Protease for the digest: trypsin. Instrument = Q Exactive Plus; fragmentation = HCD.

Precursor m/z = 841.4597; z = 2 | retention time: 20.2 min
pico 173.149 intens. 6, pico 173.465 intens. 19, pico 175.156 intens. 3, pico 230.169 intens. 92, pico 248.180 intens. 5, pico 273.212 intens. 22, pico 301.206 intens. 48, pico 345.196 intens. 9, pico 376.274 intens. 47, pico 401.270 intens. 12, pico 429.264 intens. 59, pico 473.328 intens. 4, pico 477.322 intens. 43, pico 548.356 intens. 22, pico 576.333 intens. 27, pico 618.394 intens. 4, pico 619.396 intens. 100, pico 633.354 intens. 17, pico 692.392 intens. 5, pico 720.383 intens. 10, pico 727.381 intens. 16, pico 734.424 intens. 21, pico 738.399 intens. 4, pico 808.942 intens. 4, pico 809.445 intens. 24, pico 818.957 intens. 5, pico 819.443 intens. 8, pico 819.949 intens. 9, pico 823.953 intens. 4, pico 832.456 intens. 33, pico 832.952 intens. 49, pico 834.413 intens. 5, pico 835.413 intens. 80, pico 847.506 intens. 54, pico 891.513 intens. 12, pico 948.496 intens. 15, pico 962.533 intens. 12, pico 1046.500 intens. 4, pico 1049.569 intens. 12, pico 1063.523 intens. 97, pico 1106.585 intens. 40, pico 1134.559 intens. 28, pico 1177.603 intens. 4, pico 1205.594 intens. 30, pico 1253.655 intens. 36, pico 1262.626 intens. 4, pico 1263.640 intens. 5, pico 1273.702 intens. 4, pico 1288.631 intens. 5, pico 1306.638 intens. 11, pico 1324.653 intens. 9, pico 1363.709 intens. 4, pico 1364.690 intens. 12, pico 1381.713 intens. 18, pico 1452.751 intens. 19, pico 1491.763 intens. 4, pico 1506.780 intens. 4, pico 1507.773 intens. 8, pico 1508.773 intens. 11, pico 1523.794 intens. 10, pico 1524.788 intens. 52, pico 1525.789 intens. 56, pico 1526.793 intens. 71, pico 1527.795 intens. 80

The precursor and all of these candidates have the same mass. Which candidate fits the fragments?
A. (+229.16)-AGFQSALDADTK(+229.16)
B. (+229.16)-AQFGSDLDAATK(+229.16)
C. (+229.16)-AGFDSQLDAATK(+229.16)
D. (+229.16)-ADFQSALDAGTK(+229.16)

The answer is B. In terms of matched b and y ions, the counts are 11 for A, 22 for B, 14 for C and 7 for D.

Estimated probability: 99%
Matched peaks:
ion	m/z
y4	619.396
b8	1063.523
whole tag	230.169
b6	835.413
b2	429.264
y6	847.506
p-NH3++	832.952
b1	301.206
y1	376.274
y2	477.322
y9	1106.585
y10	1253.655
p-H2O++	832.456
b10	1205.594
b9	1134.559
b3	576.333
a1	273.212
y3	548.356
y5	734.424
y11	1381.713
b4	633.354
b7	948.496
y7	962.533
y8	1049.569
a2	401.270
y11-NH3	1364.690
b11	1306.638
b5	720.383
b11-H2O	1288.631
a5	692.392
y11-H2O	1363.709
b8-NH3	1046.500
a10	1177.603